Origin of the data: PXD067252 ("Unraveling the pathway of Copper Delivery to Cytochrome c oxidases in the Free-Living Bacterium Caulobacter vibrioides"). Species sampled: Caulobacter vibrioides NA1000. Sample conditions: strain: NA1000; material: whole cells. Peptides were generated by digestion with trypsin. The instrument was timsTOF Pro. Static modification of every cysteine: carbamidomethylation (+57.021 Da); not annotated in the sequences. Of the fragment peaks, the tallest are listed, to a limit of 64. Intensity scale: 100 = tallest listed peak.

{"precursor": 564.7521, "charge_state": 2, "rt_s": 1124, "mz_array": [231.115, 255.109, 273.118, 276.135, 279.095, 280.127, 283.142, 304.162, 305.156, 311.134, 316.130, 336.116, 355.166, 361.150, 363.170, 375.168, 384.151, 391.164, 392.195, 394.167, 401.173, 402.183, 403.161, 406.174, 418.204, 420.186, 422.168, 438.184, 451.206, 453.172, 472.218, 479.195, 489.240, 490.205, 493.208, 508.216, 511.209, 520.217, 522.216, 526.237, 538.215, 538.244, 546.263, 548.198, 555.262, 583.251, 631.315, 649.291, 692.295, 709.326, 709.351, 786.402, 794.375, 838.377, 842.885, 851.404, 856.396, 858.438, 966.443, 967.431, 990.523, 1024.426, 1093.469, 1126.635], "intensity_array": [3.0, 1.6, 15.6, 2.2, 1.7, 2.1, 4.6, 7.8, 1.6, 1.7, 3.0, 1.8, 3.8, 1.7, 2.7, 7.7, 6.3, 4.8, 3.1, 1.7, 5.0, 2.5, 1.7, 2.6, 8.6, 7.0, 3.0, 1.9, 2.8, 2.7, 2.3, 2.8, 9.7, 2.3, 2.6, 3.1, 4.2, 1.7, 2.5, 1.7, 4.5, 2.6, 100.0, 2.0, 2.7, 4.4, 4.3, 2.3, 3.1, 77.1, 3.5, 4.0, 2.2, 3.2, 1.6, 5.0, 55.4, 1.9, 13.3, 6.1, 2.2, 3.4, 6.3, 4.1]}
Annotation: 304.16 y_2+; 418.20 y_3+; 489.24 y_4+; 546.26 y_5+; 709.33 y_6+; 355.17 y_6++; 856.40 y_7+; 273.12 b_3+; 420.19 b_4+; 583.25 b_5+; 401.17 y_3-NH3+; 472.22 y_4-NH3+; 692.30 y_6-NH3+; 838.38 y_7-H2O+; 966.44 y_8-H2O+; 967.43 y_8-NH3+; 255.11 b_3-H2O+; 403.16 b_4-NH3+; 392.20 a_4+; 276.14 int. QF; 406.17 int. YGAN
Best match: SGQFYGANER [good, 90%]
Modifications: none | Formula: C48H69N15O17 | Error: -8.8 ppm | Matched intensity: 72% | Backbone bonds with an ion: 6 of 9 | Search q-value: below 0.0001 | Protein match: Glutathione S-transferase (CCNA_02516, A0A0H3CAQ4) | Position in protein: 85-94 | Organism: Caulobacter vibrioides | Stretches of unproven order: S1-Q3, E9-R10
Apparently also in the isolation window: YDGYQVDNR (2+, m/z 565.25): 279.10 b_2+; 336.12 b_3+; 631.32 y_5+; 794.38 y_6+; 851.40 y_7+